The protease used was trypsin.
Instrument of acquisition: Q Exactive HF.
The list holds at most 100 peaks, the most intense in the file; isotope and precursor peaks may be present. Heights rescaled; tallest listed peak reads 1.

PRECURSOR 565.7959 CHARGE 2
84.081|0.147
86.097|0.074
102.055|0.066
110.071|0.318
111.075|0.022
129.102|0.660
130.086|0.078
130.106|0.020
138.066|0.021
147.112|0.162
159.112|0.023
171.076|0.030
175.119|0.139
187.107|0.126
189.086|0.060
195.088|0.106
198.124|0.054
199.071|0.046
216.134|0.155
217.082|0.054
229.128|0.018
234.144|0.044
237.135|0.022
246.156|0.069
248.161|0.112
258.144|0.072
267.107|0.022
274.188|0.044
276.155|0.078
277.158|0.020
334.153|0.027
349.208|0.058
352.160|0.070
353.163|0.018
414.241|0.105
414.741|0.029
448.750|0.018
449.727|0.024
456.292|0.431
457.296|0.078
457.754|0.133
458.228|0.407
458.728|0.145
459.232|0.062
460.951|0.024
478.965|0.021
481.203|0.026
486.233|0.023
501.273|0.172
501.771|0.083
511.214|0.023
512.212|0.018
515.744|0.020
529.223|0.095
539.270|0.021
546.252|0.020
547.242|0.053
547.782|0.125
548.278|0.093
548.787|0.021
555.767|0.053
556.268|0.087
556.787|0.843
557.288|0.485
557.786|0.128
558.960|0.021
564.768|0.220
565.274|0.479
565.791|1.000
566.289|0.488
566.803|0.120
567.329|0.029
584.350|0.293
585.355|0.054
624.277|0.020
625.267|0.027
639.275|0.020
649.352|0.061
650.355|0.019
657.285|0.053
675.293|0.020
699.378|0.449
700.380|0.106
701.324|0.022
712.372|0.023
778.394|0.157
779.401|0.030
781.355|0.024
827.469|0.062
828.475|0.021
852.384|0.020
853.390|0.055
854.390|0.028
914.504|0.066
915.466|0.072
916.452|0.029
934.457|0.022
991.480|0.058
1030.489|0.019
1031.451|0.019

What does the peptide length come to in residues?
The peptide is 10 residues long.

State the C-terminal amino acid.
Arginine (R).

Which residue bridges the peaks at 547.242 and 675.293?
Subtraction gives 128.051, which matches the residue mass of glutamine (Q) (128.059).

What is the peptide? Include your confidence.
ESSKDQPIAR (very high)

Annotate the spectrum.
y1 = 175.12 | y2 = 246.16 | y4 = 456.29 | y5 = 584.35 | y6 = 699.38 | y7 = 827.47 | y7^2+ = 414.24 | y8 = 914.50 | y8^2+ = 457.75 | y9^2+ = 501.27 | b2 = 217.08 | b5 = 547.24 | b6 = 675.29 | y2-NH3 = 229.13 | y8-H2O^2+ = 448.75 | b2-H2O = 199.07 | b5-H2O = 529.22 | b6-H2O = 657.29 | a1 = 102.06 | a2 = 189.09 | precursor-H2O^2+ = 556.79 | precursor^2+ = 565.79 | int SK-H2O = 198.12 | int SK = 216.13 | K-NH3 immonium = 84.08 | L/I immonium = 86.10 | y7^2+ isotope = 414.74 | y4 isotope = 457.30 | y9^2+ isotope = 501.77 | precursor-H2O^2+ isotope = 557.29 | precursor-H2O^2+ 2nd isotope = 557.79 | precursor^2+ isotope = 566.29 | y5 isotope = 585.36 | y6 isotope = 700.38 | y7 isotope = 828.48
Probably co-isolated: DVHESNVTTK (2+), giving y1 = 147.11 | y2 = 248.16 | y3 = 349.21 | b3 = 352.16 | b4 = 481.20 | y6 = 649.35 | y7 = 778.39